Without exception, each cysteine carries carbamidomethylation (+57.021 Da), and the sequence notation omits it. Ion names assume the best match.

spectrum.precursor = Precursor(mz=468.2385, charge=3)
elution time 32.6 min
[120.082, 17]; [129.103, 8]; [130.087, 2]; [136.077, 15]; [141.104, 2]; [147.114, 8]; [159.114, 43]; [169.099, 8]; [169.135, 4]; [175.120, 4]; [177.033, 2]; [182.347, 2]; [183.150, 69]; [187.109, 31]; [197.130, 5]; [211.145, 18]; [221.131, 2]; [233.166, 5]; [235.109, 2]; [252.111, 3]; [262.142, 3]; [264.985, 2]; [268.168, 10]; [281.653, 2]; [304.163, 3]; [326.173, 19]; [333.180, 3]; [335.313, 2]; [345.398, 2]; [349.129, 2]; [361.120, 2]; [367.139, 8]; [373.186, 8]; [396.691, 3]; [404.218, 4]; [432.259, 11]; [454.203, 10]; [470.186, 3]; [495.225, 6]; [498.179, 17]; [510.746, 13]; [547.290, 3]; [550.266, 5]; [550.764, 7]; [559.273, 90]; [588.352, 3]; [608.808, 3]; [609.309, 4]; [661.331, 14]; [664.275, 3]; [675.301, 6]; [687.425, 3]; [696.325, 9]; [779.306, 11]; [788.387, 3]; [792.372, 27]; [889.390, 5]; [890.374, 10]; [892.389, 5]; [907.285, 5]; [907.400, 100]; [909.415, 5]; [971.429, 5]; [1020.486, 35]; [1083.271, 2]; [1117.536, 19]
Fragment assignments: y1 +K 147.114 | y3 +RE 432.259 | y4 +D 547.290 | y5 +N 661.331 | y6 +M 792.372 | y6²⁺ 396.691 | y7 +D 907.400 | y7²⁺ 454.203 | y8 +I 1020.486 | y8²⁺ 510.746 | y9 +P 1117.536 | y9²⁺ 559.273 | y9³⁺ 373.186 | y10²⁺ +V 608.808 | b2 +VS 187.109 | y1-H2O 129.103 | y1-NH3 130.087 | y7-H2O 889.390 | y7-NH3 890.374 | y9-H2O²⁺ 550.266 | y9-NH3²⁺ 550.764 | b2-H2O 169.099 | b3-H2O 268.168 | a2 159.114 | internal VP-CO 169.135 | internal PI-CO 183.150 | internal VP 197.130 | internal PI 211.145 | internal PID 326.173 | internal DMN 361.120 | y10²⁺+i 609.309
Top hit: VSVPIDMNDREK [high]
Chemical formula: C58H99N17O21S
Calculated monoisotopic mass: 1401.6922 Da
Precursor error: +1.0 ppm
Matched intensity: 77%
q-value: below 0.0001
Taxon: Trichoplusia ni
Observed mass: 1401.694 Da
Order not fixed by the main ion series: V1-S2, R10-E11

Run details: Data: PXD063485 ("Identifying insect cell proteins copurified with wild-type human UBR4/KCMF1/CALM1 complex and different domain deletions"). The biological material was derived from Trichoplusia ni. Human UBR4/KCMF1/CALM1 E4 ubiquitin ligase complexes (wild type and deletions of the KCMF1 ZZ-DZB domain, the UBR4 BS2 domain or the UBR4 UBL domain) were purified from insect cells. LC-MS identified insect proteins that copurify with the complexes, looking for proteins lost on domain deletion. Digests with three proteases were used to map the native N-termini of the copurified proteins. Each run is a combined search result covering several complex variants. Recorded for this sample: strain: High Five cells; material: purified recombinant human UBR4/KCMF1/CALM1 complex with copurified insect proteins; extract: HisTrap affinity and size-exclusion purification. Proteolytic enzyme: trypsin. MS/MS on Orbitrap Exploris 480, fragmentation by HCD.